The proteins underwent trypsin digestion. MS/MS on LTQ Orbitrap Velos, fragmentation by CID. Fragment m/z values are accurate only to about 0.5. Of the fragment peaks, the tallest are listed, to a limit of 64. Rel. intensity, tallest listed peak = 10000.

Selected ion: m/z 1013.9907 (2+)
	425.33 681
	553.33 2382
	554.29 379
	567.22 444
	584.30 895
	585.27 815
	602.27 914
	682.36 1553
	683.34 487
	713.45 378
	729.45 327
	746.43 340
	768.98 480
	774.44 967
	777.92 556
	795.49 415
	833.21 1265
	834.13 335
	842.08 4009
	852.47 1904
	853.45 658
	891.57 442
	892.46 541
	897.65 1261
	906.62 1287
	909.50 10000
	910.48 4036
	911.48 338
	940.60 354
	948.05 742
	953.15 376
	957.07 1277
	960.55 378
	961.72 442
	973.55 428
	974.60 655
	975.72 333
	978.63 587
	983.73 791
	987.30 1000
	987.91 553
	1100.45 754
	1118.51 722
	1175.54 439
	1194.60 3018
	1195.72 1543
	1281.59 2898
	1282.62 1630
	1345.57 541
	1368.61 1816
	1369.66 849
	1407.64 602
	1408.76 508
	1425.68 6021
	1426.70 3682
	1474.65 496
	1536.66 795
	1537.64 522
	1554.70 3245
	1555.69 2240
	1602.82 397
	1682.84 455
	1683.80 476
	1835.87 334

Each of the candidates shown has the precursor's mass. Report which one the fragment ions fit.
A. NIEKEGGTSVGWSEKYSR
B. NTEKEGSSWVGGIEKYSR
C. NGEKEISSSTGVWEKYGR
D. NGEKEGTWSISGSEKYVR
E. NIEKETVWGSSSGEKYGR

Choice B (NTEKEGSSWVGGIEKYSR). Matched fragment ions of the b and y series: 8 for A, 25 for B, 1 for C, 2 for D and 1 for E.

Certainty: 99%
Matched peaks:
  425.33 y3
  553.33 y4
  554.29 y4 isotope
  584.30 b5-H2O
  602.27 b5
  682.36 y5
  683.34 y5 isotope
  713.45 y13^2
  746.43 b7
  777.92 y14^2
  795.49 y6
  833.21 b8
  834.13 b8 isotope
  842.08 y15^2
  852.47 y7
  853.45 y7 isotope
  891.57 y8-H2O
  892.46 y8-NH3
  897.65 y16-H2O^2
  906.62 y16^2
  909.50 y8
  910.48 y8 isotope
  957.07 y17^2
  1100.45 b10-H2O
  1118.51 b10
  1175.54 b11
  1194.60 y10
  1195.72 y10 isotope
  1281.59 y11
  1282.62 y11 isotope
  1345.57 b13
  1368.61 y12
  1369.66 y12 isotope
  1407.64 y13-H2O
  1408.76 y13-H2O isotope
  1425.68 y13
  1426.70 y13 isotope
  1474.65 b14
  1536.66 y14-H2O
  1554.70 y14
  1555.69 y14 isotope
  1602.82 b15
  1682.84 y15
  1683.80 y15 isotope
  1835.87 b17-NH3